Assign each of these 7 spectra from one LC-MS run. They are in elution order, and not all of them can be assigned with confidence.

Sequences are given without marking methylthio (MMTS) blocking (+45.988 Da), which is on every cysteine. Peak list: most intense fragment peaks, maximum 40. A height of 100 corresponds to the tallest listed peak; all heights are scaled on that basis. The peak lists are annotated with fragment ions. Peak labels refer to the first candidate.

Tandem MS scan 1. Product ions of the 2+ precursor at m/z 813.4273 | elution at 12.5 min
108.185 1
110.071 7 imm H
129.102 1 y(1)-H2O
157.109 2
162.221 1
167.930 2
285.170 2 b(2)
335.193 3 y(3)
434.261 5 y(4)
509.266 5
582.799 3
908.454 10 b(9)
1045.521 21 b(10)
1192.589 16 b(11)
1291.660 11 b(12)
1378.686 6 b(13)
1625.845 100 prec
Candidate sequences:
#1 RQPAAPSEAHFVSTK - 0.90
Theoretical neutral mass: 1624.8322 Da
Bonds covered: 6 of 14
Order taken from the database: R1-Q2, P3-A9, T14-K15

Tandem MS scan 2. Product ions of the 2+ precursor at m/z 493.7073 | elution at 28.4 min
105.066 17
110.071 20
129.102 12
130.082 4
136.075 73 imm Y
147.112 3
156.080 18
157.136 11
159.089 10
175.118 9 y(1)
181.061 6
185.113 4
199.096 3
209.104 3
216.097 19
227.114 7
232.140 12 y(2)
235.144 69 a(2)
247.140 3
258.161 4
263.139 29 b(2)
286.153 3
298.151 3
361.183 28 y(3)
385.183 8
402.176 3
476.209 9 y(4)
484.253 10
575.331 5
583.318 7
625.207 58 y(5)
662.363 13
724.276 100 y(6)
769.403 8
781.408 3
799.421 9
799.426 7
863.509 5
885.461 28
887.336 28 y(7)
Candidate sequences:
#1 VYVCDEGR - 0.99
Theoretical neutral mass: 985.3997 Da
Bonds covered: 7 of 7
Protein: Gelsolin (GSN, A0AAD8CRW3)
Order taken from the database: none

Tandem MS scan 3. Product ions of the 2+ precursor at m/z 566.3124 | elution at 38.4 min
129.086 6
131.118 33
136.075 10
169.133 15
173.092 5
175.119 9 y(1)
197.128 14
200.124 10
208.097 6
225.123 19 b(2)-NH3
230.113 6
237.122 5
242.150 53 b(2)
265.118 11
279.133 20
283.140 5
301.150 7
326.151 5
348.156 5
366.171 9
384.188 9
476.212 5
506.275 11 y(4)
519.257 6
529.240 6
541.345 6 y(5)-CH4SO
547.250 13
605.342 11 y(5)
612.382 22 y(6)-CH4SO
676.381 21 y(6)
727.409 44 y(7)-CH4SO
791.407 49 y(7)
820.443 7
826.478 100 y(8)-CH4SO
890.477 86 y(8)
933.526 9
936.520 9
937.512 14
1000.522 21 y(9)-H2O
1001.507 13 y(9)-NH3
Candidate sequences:
#1 IQVDAVM(ox)ALR - 0.99
Theoretical neutral mass: 1130.6118 Da
Bonds covered: 6 of 9
Order taken from the database: I1-Q2, M7-L9

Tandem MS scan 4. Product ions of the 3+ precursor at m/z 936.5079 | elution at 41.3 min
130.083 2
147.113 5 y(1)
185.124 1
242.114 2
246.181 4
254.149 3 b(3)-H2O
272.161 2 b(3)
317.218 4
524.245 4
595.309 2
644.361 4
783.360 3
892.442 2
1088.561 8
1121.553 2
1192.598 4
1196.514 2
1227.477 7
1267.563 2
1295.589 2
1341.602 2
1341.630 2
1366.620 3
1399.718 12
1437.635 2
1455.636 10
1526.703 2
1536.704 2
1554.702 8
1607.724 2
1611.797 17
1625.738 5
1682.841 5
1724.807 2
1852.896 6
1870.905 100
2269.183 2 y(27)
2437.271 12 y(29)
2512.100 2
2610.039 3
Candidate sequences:
#1 LASVPAGGAAVAVVSSGAAAGSGGAAPAKVEEK - 0.60

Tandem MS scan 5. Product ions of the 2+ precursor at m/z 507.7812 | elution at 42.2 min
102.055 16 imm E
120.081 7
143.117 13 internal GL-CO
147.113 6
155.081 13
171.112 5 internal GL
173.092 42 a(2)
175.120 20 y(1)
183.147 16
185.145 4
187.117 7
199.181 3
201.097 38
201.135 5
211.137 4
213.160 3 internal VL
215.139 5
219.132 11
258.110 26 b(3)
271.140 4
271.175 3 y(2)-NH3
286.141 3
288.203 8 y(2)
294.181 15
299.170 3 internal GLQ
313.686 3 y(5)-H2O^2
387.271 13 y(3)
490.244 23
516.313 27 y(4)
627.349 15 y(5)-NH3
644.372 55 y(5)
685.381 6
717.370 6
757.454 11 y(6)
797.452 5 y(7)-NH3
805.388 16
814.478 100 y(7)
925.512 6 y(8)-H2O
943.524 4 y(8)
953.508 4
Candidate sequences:
#1 AEGLQEVLR - 0.99
Theoretical neutral mass: 1013.5506 Da
Bonds covered: 8 of 8
Order taken from the database: none

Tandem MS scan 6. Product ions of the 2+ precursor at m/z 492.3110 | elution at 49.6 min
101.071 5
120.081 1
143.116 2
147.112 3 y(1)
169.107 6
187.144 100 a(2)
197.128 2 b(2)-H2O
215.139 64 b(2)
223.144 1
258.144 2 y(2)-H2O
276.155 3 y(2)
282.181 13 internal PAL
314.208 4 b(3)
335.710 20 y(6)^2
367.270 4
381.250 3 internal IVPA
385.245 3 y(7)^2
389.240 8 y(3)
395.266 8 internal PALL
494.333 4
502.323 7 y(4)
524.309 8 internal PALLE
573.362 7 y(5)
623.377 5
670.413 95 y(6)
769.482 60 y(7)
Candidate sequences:
#1 TIVPALLEK - 0.99
Theoretical neutral mass: 982.6063 Da
Bonds covered: 7 of 8
Protein: phosphopyruvate hydratase (A4ZDY5)
Order taken from the database: T1-I2

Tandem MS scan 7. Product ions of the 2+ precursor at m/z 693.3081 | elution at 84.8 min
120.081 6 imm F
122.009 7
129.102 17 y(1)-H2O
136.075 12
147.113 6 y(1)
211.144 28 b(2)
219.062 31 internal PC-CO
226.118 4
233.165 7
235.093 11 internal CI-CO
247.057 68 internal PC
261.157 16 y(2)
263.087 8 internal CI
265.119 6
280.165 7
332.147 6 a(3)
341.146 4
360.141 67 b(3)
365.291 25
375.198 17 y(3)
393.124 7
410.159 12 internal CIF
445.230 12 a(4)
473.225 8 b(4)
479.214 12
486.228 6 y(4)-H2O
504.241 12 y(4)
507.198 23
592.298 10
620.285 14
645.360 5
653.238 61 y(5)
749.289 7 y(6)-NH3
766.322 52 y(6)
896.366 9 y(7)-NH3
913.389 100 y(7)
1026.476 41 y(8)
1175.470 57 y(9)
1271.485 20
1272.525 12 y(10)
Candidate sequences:
#1 LPCIFICENNK - 0.99
Theoretical neutral mass: 1384.6012 Da
Bonds covered: 10 of 10
Protein: Pyruvate dehydrogenase E1 component subunit alpha (PDHA1, A0AAD8DF95)
Order taken from the database: none

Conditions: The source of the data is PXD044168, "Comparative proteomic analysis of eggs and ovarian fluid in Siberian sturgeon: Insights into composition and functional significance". Species sampled: Acipenser baerii. Comparative proteomic study of eggs and ovarian fluid collected from the same five hormonally stimulated Siberian sturgeon females in the spawning season. The aim was to characterise the protein composition of both materials and identify differentially abundant proteins and their functions. Proteins were proteolysed with trypsin. Spectra were acquired on Orbitrap Exploris 480.